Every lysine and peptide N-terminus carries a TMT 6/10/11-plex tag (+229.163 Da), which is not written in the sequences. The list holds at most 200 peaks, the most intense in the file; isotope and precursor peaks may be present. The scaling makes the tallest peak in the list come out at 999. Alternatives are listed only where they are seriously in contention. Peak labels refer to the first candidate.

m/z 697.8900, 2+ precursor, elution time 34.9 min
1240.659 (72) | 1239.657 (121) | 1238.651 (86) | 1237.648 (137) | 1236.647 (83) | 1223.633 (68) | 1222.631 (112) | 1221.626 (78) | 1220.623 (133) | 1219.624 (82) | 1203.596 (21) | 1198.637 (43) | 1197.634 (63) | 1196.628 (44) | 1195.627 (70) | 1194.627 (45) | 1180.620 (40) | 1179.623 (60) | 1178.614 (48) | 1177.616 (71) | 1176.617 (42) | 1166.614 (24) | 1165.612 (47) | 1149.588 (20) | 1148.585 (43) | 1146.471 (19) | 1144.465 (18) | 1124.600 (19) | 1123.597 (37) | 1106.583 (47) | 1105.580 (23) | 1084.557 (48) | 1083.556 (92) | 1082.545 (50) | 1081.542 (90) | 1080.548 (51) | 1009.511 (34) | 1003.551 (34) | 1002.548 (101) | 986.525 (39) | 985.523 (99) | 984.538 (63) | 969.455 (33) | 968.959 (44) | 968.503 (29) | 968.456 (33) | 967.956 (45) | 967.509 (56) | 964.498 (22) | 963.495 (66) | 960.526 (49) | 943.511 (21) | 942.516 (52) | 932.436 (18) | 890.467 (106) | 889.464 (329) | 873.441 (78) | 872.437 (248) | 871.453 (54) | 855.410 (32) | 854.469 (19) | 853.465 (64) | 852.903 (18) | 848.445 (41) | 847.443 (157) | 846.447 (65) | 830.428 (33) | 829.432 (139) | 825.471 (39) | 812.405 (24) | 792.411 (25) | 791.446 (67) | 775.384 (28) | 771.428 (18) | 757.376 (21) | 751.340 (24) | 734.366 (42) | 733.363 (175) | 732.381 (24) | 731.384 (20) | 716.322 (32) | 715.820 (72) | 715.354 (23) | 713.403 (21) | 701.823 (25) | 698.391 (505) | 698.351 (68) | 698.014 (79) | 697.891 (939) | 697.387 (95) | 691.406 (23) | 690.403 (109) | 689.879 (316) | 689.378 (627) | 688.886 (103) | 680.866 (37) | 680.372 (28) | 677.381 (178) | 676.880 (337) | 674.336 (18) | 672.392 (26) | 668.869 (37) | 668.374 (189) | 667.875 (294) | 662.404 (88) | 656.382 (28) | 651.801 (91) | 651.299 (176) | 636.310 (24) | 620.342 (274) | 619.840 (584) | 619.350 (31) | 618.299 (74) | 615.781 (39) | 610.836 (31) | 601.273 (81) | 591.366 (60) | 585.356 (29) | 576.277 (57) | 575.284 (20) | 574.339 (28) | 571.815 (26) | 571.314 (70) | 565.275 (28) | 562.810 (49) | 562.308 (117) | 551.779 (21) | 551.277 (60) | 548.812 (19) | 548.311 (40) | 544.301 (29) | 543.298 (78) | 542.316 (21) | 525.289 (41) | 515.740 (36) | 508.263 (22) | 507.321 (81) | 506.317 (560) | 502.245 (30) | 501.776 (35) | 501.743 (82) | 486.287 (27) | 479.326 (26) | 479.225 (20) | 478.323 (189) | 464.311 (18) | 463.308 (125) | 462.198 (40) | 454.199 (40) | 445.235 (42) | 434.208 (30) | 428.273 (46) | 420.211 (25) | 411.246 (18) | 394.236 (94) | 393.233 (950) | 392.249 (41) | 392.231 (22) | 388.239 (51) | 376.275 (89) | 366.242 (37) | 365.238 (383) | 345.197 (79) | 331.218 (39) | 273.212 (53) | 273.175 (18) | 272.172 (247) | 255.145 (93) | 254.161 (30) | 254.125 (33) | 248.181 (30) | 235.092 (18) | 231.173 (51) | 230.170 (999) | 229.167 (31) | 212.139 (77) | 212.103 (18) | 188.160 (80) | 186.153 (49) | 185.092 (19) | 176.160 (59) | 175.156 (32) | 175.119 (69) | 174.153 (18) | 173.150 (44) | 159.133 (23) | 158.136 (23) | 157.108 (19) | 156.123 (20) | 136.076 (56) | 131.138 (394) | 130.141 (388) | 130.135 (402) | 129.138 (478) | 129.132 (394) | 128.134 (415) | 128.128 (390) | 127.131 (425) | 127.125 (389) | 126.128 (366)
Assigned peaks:
m/z 175.12: y1 +R
m/z 272.17: y2 +P
m/z 428.27: y3 +R
m/z 542.32: y4 +N
m/z 792.41: y6 +SY
m/z 889.46: y7 +P
m/z 445.24: y7++
m/z 1002.55: y8 +L
m/z 501.78: y8++
m/z 393.23: b1 +Y
m/z 506.32: b2 +L
m/z 690.40: b4 +PS
m/z 853.47: b5 +Y
m/z 967.51: b6 +N
m/z 562.31: b7++ +R
m/z 610.84: b8++ +P
m/z 157.11: y1-H2O
m/z 254.16: y2-H2O
m/z 255.15: y2-NH3
m/z 411.25: y3-NH3
m/z 525.29: y4-NH3
m/z 775.38: y6-NH3
m/z 871.45: y7-H2O
m/z 872.44: y7-NH3
m/z 984.54: y8-H2O
m/z 985.52: y8-NH3
m/z 585.36: b3-H2O
m/z 672.39: b4-H2O
m/z 1106.58: b7-NH3
m/z 365.24: a1
m/z 478.32: a2
m/z 662.40: a4
m/z 825.47: a5
m/z 688.89: prec-H2O++
m/z 689.38: prec-NH3++
m/z 697.89: prec++
m/z 185.09: int. PS
m/z 462.20: int. PSYN
m/z 618.30: int. PSYNR
m/z 715.35: int. PSYNRP
m/z 136.08: imm(Y)
m/z 230.17: tag ion
m/z 126.13: tag reporter
m/z 127.13: tag reporter
m/z 127.13: tag reporter
m/z 128.13: tag reporter
m/z 128.13: tag reporter
m/z 129.13: tag reporter
m/z 129.14: tag reporter
m/z 130.14: tag reporter
m/z 130.14: tag reporter
m/z 131.14: tag reporter
m/z 231.17: tag ion isotope
m/z 273.18: y2 isotope
m/z 366.24: a1 isotope
m/z 394.24: b1 isotope
m/z 479.33: a2 isotope
m/z 507.32: b2 isotope
m/z 562.81: b7++ isotope
m/z 689.88: prec-NH3++ isotope
m/z 691.41: b4 isotope
m/z 698.39: prec++ isotope
m/z 854.47: b5 isotope
m/z 873.44: y7-NH3 isotope
m/z 890.47: y7 isotope
m/z 986.53: y8-NH3 isotope
m/z 1003.55: y8 isotope
Interpretation: YLPSYNRPR (0.99)
Modifications: only the fixed ones
Calculated mass: 1393.7669 Da
Explained intensity: 61%
Bonds covered: 8 of 8
Observed mass: 1393.765 Da
Order taken from the database: none

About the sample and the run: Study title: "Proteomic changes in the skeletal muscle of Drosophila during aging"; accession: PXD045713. The analysed material came from Drosophila melanogaster. Recorded for this sample: run type: fraction series; strain: w1118; material: thorax (skeletal muscle), male; mixed conditions: age 1 week and 8 weeks; fraction: 2. The enzyme used for digestion was trypsin. The mass spectrometer used was Orbitrap Fusion, with HCD as the fragmentation method.